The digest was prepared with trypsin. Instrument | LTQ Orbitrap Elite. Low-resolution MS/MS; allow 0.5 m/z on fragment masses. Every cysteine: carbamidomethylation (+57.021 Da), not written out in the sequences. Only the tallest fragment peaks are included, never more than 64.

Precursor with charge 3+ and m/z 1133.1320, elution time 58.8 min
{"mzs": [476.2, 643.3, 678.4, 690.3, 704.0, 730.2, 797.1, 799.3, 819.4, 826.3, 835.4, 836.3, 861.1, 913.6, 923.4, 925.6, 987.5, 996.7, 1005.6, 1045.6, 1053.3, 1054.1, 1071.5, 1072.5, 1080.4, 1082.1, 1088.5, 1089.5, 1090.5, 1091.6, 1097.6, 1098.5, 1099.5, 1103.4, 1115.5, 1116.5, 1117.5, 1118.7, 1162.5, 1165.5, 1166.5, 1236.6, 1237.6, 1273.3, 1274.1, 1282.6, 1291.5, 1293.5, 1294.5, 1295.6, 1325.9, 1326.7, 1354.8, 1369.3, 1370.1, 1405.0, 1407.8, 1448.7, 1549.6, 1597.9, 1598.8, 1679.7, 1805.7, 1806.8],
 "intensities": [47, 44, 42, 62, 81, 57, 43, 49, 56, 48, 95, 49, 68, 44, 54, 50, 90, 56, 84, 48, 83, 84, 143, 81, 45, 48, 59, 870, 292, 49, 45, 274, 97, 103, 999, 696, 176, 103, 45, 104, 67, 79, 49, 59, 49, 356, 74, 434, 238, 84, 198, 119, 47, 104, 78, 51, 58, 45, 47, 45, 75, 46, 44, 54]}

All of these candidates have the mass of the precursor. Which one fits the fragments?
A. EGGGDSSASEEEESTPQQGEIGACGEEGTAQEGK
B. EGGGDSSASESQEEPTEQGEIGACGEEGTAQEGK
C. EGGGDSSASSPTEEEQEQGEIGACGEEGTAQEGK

C (EGGGDSSASSPTEEEQEQGEIGACGEEGTAQEGK). Matched b and y ions per candidate: 14 for A, 16 for B and 20 for C.

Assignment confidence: 99%
Peak assignments: 690.3 y7; 819.4 y8; 1005.6 y10; 1165.5 y11; 1236.6 y12; 1293.5 y13; 704.0 y14 2+; 797.1 y16 2+; 861.1 y17 2+; 925.6 y18 2+; 1054.1 y20 2+; 1118.7 y21 2+; 1325.9 y25 2+; 1369.3 y26 2+; 835.4 b10; 1162.5 b13; 1291.5 b14; 1805.7 b18; 996.7 b20 2+; 1053.3 b21 2+; 1354.8 b27 2+; 643.3 b8-H2O; 987.5 b20-H2O 2+ or y10-H2O; 836.3 b10 isotope; 1166.5 y11 isotope; 1237.6 y12 isotope; 1294.5 y13 isotope; 1806.8 b18 isotope